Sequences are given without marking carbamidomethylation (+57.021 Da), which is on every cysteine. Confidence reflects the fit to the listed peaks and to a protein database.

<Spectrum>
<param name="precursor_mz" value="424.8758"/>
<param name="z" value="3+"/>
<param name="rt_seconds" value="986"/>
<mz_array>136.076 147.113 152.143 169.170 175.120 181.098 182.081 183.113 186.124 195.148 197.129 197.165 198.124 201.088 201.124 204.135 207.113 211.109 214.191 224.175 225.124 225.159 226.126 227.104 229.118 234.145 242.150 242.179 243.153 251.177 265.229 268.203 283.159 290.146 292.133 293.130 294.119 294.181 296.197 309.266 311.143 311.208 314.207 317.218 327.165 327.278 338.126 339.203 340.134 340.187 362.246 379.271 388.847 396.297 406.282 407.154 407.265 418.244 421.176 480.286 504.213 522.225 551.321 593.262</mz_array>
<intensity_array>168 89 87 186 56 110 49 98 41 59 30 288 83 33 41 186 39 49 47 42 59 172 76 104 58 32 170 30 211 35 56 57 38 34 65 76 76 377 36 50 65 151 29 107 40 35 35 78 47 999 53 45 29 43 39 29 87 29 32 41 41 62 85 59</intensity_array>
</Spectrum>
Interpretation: M(+31.99)KETAEAYLGK [90%]
Mods: dioxidation on M1; Precursor error: -0.9 ppm; Share of listed intensity explained: 17%; Backbone bonds with an ion: 9 of 10; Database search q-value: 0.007; Organism: Homo sapiens; Measured neutral mass: 1271.606 Da; Residues the ladder does not order: M1-K2
Identified fragments: 204.135 = y2, 136.076 = imm(Y), 317.218 = y3, 147.113 = y1, 551.321 = y5, 292.133 = b2, 522.225 = b4, 593.262 = b5, 480.286 = y4, 186.124 = y2-H2O, 504.213 = b4-H2O, 421.176 = b3

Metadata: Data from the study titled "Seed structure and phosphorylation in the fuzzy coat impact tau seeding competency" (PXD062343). The sample derives from Homo sapiens. The sample: treatment: GSK3 beta + SAPK4 (MAPK13) + CK1 delta kinases. Digestion protease: trypsin. Instrument and fragmentation method: Orbitrap Exploris 480, HCD.